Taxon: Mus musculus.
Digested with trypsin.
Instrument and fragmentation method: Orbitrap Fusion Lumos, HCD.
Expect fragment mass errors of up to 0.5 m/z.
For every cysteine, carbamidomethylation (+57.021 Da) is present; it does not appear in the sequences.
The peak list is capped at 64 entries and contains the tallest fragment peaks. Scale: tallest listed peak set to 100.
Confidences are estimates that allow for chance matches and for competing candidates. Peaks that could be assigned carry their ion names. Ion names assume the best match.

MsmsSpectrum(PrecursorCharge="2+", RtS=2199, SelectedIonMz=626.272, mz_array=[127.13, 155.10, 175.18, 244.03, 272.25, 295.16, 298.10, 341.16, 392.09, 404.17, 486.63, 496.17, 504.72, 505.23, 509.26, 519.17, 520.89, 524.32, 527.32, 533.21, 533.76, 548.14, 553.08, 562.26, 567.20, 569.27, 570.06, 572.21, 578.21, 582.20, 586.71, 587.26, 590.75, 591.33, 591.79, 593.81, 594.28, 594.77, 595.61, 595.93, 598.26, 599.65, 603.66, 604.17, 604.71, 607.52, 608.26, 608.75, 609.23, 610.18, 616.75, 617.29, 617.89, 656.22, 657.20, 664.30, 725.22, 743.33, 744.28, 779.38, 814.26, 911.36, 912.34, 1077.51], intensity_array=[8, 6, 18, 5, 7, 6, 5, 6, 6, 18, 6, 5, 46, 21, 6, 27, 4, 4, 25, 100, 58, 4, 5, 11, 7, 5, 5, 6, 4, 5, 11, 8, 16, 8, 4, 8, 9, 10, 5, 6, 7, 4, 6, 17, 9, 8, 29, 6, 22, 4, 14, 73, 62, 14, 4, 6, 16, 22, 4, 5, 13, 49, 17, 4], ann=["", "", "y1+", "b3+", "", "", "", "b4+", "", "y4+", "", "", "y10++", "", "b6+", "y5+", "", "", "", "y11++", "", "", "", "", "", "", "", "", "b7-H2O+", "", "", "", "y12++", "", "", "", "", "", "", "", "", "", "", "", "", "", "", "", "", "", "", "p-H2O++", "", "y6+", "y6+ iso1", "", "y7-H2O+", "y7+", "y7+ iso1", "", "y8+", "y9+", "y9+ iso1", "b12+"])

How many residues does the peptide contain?
13 amino acid residues.

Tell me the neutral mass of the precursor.
With 1.00728 as the proton mass, (m/z − 1.00728) × 2 = 1250.529 Da.

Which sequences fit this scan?
1. ADGPPASHDGGDR - near certain